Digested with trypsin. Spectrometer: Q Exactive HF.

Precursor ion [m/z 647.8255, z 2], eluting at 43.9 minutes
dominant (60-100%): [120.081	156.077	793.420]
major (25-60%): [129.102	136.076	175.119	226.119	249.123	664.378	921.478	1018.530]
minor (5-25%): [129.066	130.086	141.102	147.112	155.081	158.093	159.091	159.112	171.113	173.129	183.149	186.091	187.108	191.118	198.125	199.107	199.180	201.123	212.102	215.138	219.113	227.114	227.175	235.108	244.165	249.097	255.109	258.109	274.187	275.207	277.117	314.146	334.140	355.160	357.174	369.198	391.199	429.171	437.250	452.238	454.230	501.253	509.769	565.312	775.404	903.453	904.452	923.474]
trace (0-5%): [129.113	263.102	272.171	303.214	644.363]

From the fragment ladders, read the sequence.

The precursor m/z of 647.8255 at charge 2+ translates to a neutral mass of 1293.636 Da.

The y ladder begins at 19.018 (water plus a proton) and is read from the C-terminus:
y1 175.119: +156.101 = R
y2 274.187: +99.068 = V
y3 437.250: +163.063 = Y
y4 565.312: +128.062 = Q
y5 664.378: +99.066 = V
y6 793.420: +129.042 = E
y7 921.478: +128.058 = Q
y8 1018.530: +97.052 = P
What remains between the final y ion and the whole peptide (MH+)? 276.11 = a gap that fits E + F (order open)

The steps fix <gap 276.11>PQEVQYVR, where a mass stands for residues that they leave open.

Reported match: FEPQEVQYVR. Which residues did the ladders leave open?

FE weighs 276.111, for the gap of 276.11.
The whole peptide comes to 1293.635 Da, against 1293.636 measured.

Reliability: 99%
Fragment annotation:
  120.081 immonium F
  129.113 immonium R
  136.076 immonium Y
  158.093 y1-NH3
  175.119 y1
  198.125 int PQ-CO
  226.119 int PQ
  249.123 a2
  258.109 int QE
  274.187 y2
  277.117 b2
  355.160 int EPQ
  357.174 int QEV
  391.199 int VQY
  437.250 y3
  452.238 y7-H2O++
  454.230 int PQEV
  501.253 y8-NH3++
  509.769 y8++
  565.312 y4
  664.378 y5
  775.404 y6-H2O
  793.420 y6
  904.452 y7-NH3
  921.478 y7
  1018.530 y8